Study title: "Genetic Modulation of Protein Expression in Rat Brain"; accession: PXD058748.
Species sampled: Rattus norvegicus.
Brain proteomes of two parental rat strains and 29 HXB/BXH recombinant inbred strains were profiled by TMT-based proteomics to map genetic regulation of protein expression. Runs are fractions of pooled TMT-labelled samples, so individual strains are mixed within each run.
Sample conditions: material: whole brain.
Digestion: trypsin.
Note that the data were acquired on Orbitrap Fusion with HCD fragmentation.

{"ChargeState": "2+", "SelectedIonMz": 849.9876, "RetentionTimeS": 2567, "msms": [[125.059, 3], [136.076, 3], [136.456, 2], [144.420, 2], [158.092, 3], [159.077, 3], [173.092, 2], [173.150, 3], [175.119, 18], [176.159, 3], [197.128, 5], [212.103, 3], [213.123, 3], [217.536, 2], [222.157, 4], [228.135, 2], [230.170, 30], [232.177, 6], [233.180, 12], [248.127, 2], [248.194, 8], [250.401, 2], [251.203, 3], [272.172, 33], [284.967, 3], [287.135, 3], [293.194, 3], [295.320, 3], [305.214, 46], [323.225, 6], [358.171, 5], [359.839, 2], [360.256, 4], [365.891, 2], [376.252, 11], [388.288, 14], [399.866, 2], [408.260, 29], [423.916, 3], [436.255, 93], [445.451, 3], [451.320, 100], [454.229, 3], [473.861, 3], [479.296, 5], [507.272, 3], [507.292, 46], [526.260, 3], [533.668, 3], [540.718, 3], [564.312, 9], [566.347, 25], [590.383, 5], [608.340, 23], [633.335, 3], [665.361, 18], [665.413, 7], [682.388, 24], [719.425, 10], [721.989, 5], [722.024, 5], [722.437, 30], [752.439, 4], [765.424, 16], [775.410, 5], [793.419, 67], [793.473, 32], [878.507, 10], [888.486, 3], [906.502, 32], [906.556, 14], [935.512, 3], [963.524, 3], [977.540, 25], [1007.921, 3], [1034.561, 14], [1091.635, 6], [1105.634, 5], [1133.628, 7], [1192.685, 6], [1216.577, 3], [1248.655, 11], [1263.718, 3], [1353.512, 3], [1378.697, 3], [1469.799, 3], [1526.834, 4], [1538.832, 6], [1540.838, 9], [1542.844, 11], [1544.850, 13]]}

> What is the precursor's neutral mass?
Multiplying (m/z − 1.00728) by 2 gives a neutral mass of 1697.961 Da.

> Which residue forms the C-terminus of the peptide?
Lysine, symbol K.

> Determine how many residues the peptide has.
Length: 11 residues.

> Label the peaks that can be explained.
159.077 [int. TG], 173.092 [int. AT], 228.135 [int. AGV], 287.135 [int. TGQ], 305.214 [whole tag], 358.171 [int. ATGQ], 408.260 [a1], 436.255 [b1], 451.320 [y1], 479.296 [a2], 507.292 [b2], 566.347 [y2], 608.340 [b3], 665.361 [b4], 665.413 [y3], 722.437 [y4], 765.424 [a5], 775.410 [b5-H2O], 793.419 [b5], 793.473 [y5], 878.507 [a6], 888.486 [b6-H2O], 906.502 [b6], 906.556 [y6], 977.540 [b7], 1034.561 [b8], 1091.635 [y8], 1105.634 [a9], 1133.628 [b9], 1192.685 [y9], 1248.655 [b10], 1263.718 [y10]

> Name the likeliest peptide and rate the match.
[+304.2071]-MATGQIAGVDK[+304.2071] (prob. 0.99)